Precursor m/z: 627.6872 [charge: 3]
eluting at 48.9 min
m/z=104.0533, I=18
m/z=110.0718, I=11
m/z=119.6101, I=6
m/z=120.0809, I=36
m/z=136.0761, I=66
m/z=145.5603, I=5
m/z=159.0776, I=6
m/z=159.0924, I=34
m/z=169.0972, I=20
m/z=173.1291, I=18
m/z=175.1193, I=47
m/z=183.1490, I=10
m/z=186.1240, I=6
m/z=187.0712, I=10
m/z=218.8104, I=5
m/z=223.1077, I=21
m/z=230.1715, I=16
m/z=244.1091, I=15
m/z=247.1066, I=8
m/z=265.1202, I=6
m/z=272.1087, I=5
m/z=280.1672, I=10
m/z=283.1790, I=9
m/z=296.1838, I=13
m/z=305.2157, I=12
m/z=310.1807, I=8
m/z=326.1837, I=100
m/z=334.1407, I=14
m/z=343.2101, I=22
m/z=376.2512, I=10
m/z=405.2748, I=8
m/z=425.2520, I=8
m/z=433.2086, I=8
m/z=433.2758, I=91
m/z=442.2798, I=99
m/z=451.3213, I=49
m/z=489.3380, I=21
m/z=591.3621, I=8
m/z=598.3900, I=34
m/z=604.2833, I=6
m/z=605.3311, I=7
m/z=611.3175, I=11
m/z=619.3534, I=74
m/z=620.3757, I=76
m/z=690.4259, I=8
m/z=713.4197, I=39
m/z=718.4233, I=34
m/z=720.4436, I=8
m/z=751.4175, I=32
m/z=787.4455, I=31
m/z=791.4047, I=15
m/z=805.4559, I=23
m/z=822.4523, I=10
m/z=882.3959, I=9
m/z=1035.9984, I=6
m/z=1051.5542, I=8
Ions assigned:
* 451.3213 = y1
* 598.3900 = y2
* 713.4197 = y3
* 433.2758 = b1
* 619.3534 = b2
* 718.4233 = b3
* 805.4559 = b4
* 787.4455 = b4-H2O
* 1051.5542 = b6-H2O
* 405.2748 = a1
* 591.3621 = a2
* 690.4259 = a3
* 247.1066 = internal YT-H2O
* 265.1202 = internal YT
* 120.0809 = Imm-F
* 136.0761 = Imm-Y
* 159.0924 = Imm-W
* 305.2157 = cleaved tag
ID: (+304.21)-QWVSYTVDFK(+304.21) (prob. 0.99)
Modifications: a TMTpro tag on the N-terminus and a TMTpro tag on K10; Calculated monoisotopic mass: 1880.0329 Da; Error: +3.6 ppm; Intensity explained: 44%; Bonds covered: 7 of 9; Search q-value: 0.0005; Neutral mass: 1880.040 Da

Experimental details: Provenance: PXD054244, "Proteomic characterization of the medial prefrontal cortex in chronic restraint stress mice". The sample originates from Mus musculus. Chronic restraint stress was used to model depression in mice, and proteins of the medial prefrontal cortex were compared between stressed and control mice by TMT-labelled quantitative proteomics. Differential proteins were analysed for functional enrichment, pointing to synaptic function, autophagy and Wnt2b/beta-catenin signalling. Proteins were digested with trypsin. Tandem mass spectra were obtained on Orbitrap Fusion Lumos.